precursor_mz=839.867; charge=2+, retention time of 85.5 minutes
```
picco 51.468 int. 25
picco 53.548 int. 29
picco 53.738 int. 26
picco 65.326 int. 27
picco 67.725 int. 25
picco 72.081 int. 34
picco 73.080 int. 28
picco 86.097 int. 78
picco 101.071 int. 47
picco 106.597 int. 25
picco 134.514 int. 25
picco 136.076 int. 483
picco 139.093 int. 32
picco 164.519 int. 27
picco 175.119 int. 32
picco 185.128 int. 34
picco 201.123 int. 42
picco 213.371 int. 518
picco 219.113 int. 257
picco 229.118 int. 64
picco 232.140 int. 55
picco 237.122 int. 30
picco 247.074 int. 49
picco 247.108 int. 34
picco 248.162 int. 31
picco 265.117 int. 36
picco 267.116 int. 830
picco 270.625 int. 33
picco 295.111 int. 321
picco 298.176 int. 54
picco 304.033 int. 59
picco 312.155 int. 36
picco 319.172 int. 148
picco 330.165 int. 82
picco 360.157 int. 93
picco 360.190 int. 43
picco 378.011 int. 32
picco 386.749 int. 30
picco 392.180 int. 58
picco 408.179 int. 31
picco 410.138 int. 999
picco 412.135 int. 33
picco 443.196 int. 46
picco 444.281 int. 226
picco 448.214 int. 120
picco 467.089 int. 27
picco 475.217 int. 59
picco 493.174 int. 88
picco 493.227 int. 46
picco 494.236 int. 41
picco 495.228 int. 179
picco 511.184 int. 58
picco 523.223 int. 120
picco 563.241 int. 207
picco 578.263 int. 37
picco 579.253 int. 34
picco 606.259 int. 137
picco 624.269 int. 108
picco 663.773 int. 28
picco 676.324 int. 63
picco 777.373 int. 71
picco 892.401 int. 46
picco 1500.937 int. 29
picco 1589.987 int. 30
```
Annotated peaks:
b3: 410.138
a2: 267.116
imm. Y: 136.076
b2: 295.111
y5: 563.241
a4: 495.228
y3: 319.172
b5-H2O: 606.259
y4: 448.214
b4: 523.223
b5: 624.269
int. MDL: 360.157
int. DLT: 330.165
imm. L/I: 86.097
y7: 777.373
int. DL: 229.118
y6: 676.324
y2: 232.140
int. MD: 247.074
int. DLTY: 493.227
y8: 892.401
int. DL-CO: 201.123
int. TY: 265.117
int. DLT-H2O: 312.155
int. TY-H2O: 247.108
y1: 175.119
int. TY-CO: 237.122
Putative peptide: YMDLTYDTIDESGR
Posterior probability: 99%
Close rivals: -
Calculated mass: 1677.7192 Da
Bond coverage: 12 of 13
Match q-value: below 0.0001
Protein: Fatty acid synthase subunit beta, fungi type (CNAG_02099, J9VVH4)
Stretches of unproven order: Y1-M2

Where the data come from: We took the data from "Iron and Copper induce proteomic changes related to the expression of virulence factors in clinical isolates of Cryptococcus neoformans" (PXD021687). The sample is from Cryptococcus neoformans VNI. The sample: strain: clinical isolate 2807 (VNI); material: cytoplasmic protein extract of yeast cells; medium: minimal medium. The protease here was trypsin. The instrument used was Q Exactive HF.